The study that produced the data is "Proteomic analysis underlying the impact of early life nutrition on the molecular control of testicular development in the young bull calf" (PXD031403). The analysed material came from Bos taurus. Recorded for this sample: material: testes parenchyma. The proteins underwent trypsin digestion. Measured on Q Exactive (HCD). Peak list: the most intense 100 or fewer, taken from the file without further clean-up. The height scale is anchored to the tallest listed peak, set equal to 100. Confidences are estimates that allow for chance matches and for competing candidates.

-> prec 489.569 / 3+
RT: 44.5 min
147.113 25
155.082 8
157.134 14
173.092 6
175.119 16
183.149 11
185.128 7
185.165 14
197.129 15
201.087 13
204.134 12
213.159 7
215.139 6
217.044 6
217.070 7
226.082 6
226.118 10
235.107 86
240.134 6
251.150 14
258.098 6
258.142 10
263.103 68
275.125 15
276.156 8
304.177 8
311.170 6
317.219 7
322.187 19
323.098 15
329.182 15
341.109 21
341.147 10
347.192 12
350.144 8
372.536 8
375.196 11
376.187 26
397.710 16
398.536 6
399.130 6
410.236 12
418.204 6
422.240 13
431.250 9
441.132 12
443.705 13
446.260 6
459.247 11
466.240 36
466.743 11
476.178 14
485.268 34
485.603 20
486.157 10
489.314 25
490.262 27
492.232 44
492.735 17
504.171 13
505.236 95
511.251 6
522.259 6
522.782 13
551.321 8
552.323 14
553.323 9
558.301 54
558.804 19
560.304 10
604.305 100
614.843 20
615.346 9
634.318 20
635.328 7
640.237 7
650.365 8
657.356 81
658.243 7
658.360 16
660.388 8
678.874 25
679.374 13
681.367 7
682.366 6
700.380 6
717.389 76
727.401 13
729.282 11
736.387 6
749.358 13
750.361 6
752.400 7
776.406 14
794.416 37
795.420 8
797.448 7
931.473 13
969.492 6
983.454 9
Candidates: {"EGSPIPHDPDFGAK": 0.90}
Modified residues: none; Formula: C65H95N17O22; Monoisotopic mass: 1465.6838 Da; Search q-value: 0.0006; Protein match: Forkhead box protein K1 (FOXK1, F1MP14); Taxon: Bos taurus; Neutral mass: 1465.685 Da; Order taken from the database: E1-S3, P4-I5, H7-D8, P9-D10, F11-A13
Assignments:
| m/z | ion |
|---|---|
| 147.113 | y1 |
| 258.142 | y3-17 |
| 398.536 | y11(3+) |
| 422.240 | y4 |
| 443.705 | y8(2+) |
| 492.232 | y9(2+) |
| 492.735 | y9(2+)+i |
| 634.318 | y6 |
| 983.454 | y9 |